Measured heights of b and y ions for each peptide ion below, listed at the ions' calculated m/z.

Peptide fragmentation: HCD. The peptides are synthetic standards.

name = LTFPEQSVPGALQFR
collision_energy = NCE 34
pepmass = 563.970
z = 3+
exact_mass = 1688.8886
175.119   12 <y_1>
215.139   7 <b_2>
322.187   3 <y_2>
394.724   35 <y_7 2+>
450.246   5 <y_3>
563.330   27 <y_4>
588.303   2 <b_5>
634.367   10 <y_5>
691.389   32 <y_6>
716.361   2 <b_6>
788.441   100 <y_7>
803.393   2 <b_7>
//

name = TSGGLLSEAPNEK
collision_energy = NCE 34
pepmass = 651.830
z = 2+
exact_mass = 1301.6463
147.113   78 <y_1>
189.087   51 <b_2>
246.108   3 <b_3>
276.155   6 <y_2>
303.130   23 <b_4>
390.198   8 <y_3>
416.214   13 <b_5>
487.251   100 <y_4>
558.288   38 <y_5>
687.331   15 <y_6>
774.363   85 <y_7>
887.447   51 <y_8>
1000.531   8 <y_9>
1057.552   7 <y_10>
1114.574   15 <y_11>
1156.548   6 <b_12>
1201.606   4 <y_12>
//

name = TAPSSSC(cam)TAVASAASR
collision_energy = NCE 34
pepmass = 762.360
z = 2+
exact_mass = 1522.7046
173.092   10 <b_2>
175.119   27 <y_1>
262.151   8 <y_2>
333.188   6 <y_3>
357.177   6 <b_4>
404.225   13 <y_4>
444.209   5 <b_5>
491.257   27 <y_5>
562.294   52 <y_6>
661.363   29 <y_7>
676.317   100 <y_14 2+>
732.400   35 <y_8>
833.448   47 <y_9>
993.478   46 <y_10>
1080.510   48 <y_11>
1167.542   65 <y_12>
1254.574   47 <y_13>
1351.627   31 <y_14>
//

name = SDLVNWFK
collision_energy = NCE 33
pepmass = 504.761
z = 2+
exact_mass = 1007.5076
147.113   26 <y_1>
203.066   56 <b_2>
294.181   66 <y_2>
316.150   38 <b_3>
480.261   39 <y_3>
594.303   100 <y_4>
693.372   97 <y_5>
715.341   2 <b_6>
806.456   59 <y_6>
921.483   12 <y_7>
//

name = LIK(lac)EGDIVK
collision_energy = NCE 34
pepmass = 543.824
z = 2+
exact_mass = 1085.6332
147.113   12 <y_1>
227.175   10 <b_2>
246.181   8 <y_2>
359.265   8 <y_3>
427.292   7 <b_3>
430.740   14 <y_7 2+>
474.292   2 <y_4>
487.282   12 <y_8 2+>
531.314   20 <y_5>
556.334   1 <b_4>
660.356   35 <y_6>
728.383   4 <b_6>
841.467   1 <b_7>
860.472   100 <y_7>
973.556   13 <y_8>
//

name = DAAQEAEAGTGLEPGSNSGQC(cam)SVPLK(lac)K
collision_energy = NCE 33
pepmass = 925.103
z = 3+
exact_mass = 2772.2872
147.113   23 <y_1>
187.071   17 <b_2>
258.108   16 <b_3>
347.229   34 <y_2>
386.167   4 <b_4>
460.313   6 <y_3>
515.210   6 <b_5>
557.366   100 <y_4>
586.247   5 <b_6>
656.434   8 <y_5>
786.326   6 <b_8>
//

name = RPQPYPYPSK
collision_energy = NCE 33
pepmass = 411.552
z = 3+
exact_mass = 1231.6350
147.113   12 <y_1>
166.102   1 <y_3 2+>
191.614   11 <b_3 2+>
234.145   18 <y_2>
240.140   5 <b_4 2+>
254.161   40 <b_2>
296.160   2 <y_5 2+>
321.672   1 <b_5 2+>
331.198   74 <y_3>
382.220   100 <b_3>
479.272   3 <b_4>
494.261   10 <y_4>
500.256   1 <b_8 2+>
591.314   20 <y_5>
642.336   8 <b_5>
754.377   1 <y_6>
851.430   1 <y_7>
//

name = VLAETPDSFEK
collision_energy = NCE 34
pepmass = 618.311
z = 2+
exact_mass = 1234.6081
147.113   29 <y_1>
213.160   55 <b_2>
276.155   6 <y_2>
284.197   9 <b_3>
313.145   3 <y_5 2+>
361.671   6 <y_6 2+>
412.195   2 <y_7 2+>
413.239   3 <b_4>
423.224   8 <y_3>
510.256   28 <y_4>
625.283   6 <y_5>
722.336   70 <y_6>
823.383   36 <y_7>
952.426   26 <y_8>
1023.463   100 <y_9>
1136.547   10 <y_10>
//

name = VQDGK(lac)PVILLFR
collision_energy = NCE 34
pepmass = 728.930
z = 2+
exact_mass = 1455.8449
175.119   9 <y_1>
228.134   15 <b_2>
322.187   4 <y_2>
343.161   4 <b_3>
400.183   2 <b_4>
429.284   1 <y_7 2+>
435.271   4 <y_3>
529.342   1 <y_8 2+>
548.355   7 <y_4>
600.299   2 <b_5>
661.440   5 <y_5>
760.508   2 <y_6>
857.561   100 <y_7>
1057.677   4 <y_8>
1114.698   19 <y_9>
1229.725   39 <y_10>
1357.784   1 <y_11>
//

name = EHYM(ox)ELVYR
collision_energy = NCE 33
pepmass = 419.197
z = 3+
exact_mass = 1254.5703
175.119   83 <y_1>
267.109   22 <b_2>
338.182   57 <y_2>
430.172   24 <b_3>
437.251   100 <y_3>
550.335   13 <y_4>
577.208   14 <b_4>
679.377   5 <y_5>
706.250   17 <b_5>
819.334   2 <b_6>
//

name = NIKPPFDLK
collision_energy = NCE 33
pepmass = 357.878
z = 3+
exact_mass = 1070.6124
147.113   88 <y_1>
228.134   12 <b_2>
260.197   100 <y_2>
310.176   7 <y_5 2+>
358.703   11 <y_6 2+>
375.224   44 <y_3>
453.282   11 <b_4>
522.292   25 <y_4>
619.345   52 <y_5>
716.398   52 <y_6>
//